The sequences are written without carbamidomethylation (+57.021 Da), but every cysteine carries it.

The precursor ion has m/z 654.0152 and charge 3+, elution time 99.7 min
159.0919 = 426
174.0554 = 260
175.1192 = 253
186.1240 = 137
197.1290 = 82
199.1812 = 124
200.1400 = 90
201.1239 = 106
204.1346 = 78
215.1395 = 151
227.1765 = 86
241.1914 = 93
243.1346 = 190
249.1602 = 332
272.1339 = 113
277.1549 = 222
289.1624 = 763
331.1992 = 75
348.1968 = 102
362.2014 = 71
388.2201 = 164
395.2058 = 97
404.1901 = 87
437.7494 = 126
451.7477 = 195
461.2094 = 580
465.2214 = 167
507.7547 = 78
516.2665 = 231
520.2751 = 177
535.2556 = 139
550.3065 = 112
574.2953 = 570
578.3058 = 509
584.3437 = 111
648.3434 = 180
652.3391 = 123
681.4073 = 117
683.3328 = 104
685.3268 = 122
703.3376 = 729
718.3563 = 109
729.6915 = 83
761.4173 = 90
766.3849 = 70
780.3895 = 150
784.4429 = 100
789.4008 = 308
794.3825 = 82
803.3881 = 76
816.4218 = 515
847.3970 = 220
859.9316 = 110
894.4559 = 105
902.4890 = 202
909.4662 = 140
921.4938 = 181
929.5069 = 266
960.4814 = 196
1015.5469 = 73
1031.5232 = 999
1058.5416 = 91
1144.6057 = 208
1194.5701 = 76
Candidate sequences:
- NVNHLPNLELLELGDNR (very high, 99%)
Modified residues: none
Theoretical neutral mass: 1959.0174 Da
Precursor error: +3.3 ppm
Matched intensity: 62%
Bond coverage: 12 of 16
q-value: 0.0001
Peaks accounted for:
175.1192  y1
186.1240  a2
199.1812  int(LL-28)
215.1395  int(LE-28)
227.1765  int(LL)
243.1346  int(LE)
272.1339  y2-17
289.1624  y2
395.2058  b7^2
404.1901  y3
451.7477  b8^2
461.2094  y4
465.2214  b4
507.7547  b9-17^2
516.2665  b9^2
550.3065  a5
574.2953  y5
578.3058  b5
648.3434  p-17^3
685.3268  y6-18
703.3376  y6
789.4008  b7
816.4218  y7
902.4890  b8
929.5069  y8
1031.5232  b9
1058.5416  y9
1144.6057  b10

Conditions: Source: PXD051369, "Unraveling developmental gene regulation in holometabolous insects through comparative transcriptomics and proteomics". The analysed material came from Bombyx mori. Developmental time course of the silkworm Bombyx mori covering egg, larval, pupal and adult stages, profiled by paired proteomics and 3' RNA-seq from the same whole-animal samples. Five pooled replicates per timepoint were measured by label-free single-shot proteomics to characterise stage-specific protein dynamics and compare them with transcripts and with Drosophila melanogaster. Sample conditions: material: whole animal; time: egg, freshly laid (white); stage: egg. The enzyme used for digestion was trypsin. The spectra come from Orbitrap Exploris 480, and fragmentation was by HCD.